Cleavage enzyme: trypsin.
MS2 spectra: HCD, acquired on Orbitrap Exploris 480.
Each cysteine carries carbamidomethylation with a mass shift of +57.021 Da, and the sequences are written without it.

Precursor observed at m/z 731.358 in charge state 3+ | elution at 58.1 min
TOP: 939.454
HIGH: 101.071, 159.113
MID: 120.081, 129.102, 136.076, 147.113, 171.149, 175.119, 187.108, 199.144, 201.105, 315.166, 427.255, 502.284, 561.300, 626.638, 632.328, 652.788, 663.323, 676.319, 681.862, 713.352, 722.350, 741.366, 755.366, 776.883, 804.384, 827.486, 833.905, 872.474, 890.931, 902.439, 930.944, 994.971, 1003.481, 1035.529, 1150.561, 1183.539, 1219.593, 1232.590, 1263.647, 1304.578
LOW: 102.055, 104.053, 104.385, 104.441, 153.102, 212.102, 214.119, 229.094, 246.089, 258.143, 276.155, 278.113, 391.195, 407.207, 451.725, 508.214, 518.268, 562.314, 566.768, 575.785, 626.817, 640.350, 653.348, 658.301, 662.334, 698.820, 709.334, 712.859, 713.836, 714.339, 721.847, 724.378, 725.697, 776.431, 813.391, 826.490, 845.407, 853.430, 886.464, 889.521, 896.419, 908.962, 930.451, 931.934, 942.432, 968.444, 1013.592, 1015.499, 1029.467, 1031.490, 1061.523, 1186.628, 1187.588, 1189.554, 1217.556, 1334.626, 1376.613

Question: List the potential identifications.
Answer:
1. SVQPNNAGTAFFQVNDGNRR (very strong)

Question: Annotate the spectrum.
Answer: 175.119 = y(1); 502.284 = y(4); 626.817 = y(10)²⁺; 662.334 = y(11)²⁺; 712.859 = y(12)²⁺; 741.366 = y(13)²⁺; 776.883 = y(14)²⁺; 833.905 = y(15)²⁺; 890.931 = y(16)²⁺; 939.454 = y(17)²⁺; 626.638 = y(17)³⁺; 1003.481 = y(18)²⁺; 187.108 = b(2); 315.166 = b(3); 713.352 = y(6)-H2O; 813.391 = y(7)-NH3; 407.207 = y(7)-NH3²⁺; 930.451 = y(17)-H2O²⁺; 930.944 = y(17)-NH3²⁺; 994.971 = y(18)-NH3²⁺; 1217.556 = b(12)-NH3; 159.113 = a(2); 101.071 = imm(Q); 120.081 = imm(F)
Probably mixed in: VVIDYPKLEEEK (2+), giving 147.113 = y(1); 199.144 = b(2); 276.155 = y(2); 427.255 = b(4); 872.474 = y(7); 1035.529 = y(8); 1150.561 = y(9); 1186.628 = b(10); 1263.647 = y(10)